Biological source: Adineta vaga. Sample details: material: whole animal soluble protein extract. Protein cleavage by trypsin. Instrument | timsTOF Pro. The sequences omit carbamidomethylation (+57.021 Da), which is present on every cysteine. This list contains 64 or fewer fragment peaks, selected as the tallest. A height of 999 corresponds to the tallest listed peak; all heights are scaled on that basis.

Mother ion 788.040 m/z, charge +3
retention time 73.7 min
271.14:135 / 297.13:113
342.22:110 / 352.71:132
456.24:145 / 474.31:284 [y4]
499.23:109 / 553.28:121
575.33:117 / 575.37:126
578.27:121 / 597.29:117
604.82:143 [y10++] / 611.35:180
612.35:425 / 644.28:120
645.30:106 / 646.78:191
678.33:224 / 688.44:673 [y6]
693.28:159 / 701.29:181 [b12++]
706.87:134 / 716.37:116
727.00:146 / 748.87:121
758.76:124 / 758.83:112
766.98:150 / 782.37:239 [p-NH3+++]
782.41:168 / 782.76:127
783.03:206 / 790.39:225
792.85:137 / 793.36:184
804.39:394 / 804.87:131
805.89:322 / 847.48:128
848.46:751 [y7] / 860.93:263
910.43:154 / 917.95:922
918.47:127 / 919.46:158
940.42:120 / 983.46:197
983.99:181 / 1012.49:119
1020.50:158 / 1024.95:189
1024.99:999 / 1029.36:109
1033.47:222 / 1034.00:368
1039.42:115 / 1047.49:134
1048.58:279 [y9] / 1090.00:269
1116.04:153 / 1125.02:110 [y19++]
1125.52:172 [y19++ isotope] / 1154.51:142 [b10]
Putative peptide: IAICSDHEDICSLCLTVLSR
Assignment confidence: fairly confident
Calculated mass: 2361.1127 Da; Explained intensity: 22%; Backbone bonds with an ion: 7 of 19; Neutral mass: 2361.098 Da